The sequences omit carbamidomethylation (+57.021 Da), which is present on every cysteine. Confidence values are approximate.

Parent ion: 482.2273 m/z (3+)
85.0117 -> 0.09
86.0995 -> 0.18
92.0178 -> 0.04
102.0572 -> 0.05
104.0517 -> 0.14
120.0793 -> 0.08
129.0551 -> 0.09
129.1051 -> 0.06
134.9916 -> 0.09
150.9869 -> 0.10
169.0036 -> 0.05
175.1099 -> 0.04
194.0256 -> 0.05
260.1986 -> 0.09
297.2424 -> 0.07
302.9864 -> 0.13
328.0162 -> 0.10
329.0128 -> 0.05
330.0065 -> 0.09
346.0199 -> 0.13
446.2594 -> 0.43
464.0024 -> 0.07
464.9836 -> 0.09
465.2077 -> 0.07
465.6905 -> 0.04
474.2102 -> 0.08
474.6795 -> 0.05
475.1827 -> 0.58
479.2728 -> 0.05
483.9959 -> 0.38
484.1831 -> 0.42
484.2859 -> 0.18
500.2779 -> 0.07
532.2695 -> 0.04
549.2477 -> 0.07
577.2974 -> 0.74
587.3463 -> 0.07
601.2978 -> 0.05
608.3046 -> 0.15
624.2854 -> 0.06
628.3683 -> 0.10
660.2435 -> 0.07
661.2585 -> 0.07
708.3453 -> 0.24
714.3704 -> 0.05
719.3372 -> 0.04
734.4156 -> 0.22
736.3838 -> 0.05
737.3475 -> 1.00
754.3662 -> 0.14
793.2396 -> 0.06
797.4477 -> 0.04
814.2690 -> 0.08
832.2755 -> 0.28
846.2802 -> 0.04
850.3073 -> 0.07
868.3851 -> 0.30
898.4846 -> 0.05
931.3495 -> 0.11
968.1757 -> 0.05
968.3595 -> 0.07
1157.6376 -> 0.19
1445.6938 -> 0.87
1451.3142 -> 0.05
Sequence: LHIDEEMMGEIK, probability 0.90
Chemical formula: C61H101N15O21S2
Calculated mass: 1443.6738 Da
Intensity explained: 32%
Protein: Signal recognition particle protein (ffh, A0AAE2A737)
Organism: Pseudomonas fluorescens
Annotated peaks:
mz,ion
260.1986,y2+
446.2594,y4+
577.2974,y5+
708.3453,y6+
608.3046,b5+
737.3475,b6+
868.3851,b7+
719.3372,b6-H2O+
104.0517,imm M

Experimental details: Biological source: Pseudomonas fluorescens. Digest: trypsin. What were the spectra measured on? TripleTOF 6600.